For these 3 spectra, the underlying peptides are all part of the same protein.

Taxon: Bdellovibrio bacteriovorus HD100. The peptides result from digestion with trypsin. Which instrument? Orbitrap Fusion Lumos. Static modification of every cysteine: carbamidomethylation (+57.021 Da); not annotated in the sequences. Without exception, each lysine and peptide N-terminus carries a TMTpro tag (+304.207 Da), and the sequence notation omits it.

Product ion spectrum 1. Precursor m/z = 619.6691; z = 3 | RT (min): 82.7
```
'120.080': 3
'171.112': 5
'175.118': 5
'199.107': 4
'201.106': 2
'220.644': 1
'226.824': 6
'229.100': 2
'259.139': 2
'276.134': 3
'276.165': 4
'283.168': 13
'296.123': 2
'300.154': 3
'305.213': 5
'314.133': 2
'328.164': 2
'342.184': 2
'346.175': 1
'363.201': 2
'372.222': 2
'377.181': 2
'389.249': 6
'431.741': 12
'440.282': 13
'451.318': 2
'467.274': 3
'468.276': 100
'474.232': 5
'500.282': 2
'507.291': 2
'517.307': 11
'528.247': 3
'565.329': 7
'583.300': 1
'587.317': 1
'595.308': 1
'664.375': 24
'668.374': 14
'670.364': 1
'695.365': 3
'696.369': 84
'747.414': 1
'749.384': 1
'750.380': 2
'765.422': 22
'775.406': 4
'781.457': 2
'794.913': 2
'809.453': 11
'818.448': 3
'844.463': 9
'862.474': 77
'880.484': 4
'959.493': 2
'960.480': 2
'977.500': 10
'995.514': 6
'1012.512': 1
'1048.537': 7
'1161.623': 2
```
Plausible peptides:
1. YPMLADPTFQLTR | 99%
Matched peaks: 468.28 -> b1, 696.37 -> b3, 862.47 -> y7, 664.38 -> y5, 765.42 -> y6, 668.37 -> a3, 440.28 -> a1, 431.74 -> y7++, 517.31 -> y4, 809.45 -> b4, 977.50 -> y8, 844.46 -> y7-H2O, 1048.54 -> y9, 565.33 -> b2, 389.25 -> y3, 995.51 -> b6, 171.11 -> PT-CO internal, 305.21 -> cleaved tag, 175.12 -> y1, 474.23 -> PTFQ internal, 199.11 -> PT internal, 880.48 -> b5, 276.17 -> y2, 300.15 -> LAD internal, 276.13 -> FQ internal, 695.37 -> y12++, 120.08 -> immonium F, 528.25 -> PMLAD internal, 328.16 -> PTF-H2O internal, 781.46 -> a4, 372.22 -> y3-NH3, 500.28 -> y4-NH3, 229.10 -> PM internal, 259.14 -> y2-NH3, 1161.62 -> y10, 296.12 -> DPT-H2O internal, 314.13 -> DPT internal, 959.49 -> y8-H2O, 377.18 -> TFQ internal, 201.11 -> PM-CO internal, 960.48 -> y8-NH3, 342.18 -> PML internal, 747.41 -> y6-H2O, 587.32 -> PTFQL internal, 346.18 -> PTF internal

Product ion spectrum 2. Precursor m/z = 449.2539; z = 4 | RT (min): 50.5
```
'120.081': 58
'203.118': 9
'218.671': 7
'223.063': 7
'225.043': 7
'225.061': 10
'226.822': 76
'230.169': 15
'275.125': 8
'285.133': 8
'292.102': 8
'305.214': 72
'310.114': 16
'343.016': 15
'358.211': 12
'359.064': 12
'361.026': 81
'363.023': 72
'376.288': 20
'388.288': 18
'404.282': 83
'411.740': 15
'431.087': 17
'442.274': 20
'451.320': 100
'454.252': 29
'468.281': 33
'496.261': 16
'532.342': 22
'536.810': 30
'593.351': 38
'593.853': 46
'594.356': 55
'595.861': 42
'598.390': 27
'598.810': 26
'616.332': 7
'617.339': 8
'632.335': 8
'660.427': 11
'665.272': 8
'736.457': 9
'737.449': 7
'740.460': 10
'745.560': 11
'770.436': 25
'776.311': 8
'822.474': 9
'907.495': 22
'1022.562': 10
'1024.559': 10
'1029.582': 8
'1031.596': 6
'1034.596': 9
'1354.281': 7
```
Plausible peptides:
1. VQAFHHGDFK | 99%
Matched peaks: 451.32 -> y1, 404.28 -> b1, 305.21 -> cleaved tag, 120.08 -> immonium F, 454.25 -> y5++, 598.39 -> y2, 598.81 -> b8++, 770.44 -> y4, 532.34 -> b2, 907.50 -> y5, 376.29 -> a1, 310.11 -> HGD internal, 1024.56 -> b6

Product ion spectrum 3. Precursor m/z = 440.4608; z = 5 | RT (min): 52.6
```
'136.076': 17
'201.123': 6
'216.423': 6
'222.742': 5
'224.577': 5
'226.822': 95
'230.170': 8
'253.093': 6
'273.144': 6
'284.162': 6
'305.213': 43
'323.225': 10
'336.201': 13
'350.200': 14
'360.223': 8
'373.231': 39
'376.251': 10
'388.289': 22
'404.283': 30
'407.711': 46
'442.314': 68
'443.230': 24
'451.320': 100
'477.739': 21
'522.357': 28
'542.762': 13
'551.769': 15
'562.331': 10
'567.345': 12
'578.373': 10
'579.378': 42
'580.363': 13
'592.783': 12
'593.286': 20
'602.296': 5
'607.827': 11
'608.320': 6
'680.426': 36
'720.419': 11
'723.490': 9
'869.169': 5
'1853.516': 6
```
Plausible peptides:
1. AWHDASETIKK | 99%
Matched peaks: 451.32 -> y1, 442.31 -> y2++, 407.71 -> b4++, 305.21 -> cleaved tag, 443.23 -> b5++, 477.74 -> b6-H2O++, 350.20 -> b3++, 592.78 -> b8-H2O++, 562.33 -> b2, 376.25 -> b1

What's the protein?
Alkyl hydroperoxide reductase C (ahpC, Q6MK92).

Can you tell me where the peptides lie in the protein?
VQAFHHGDFK (14-23), AWHDASETIKK (82-92), YPMLADPTFQLTR (95-107).

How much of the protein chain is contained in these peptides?
That is 34 of 188 residues, so 18%.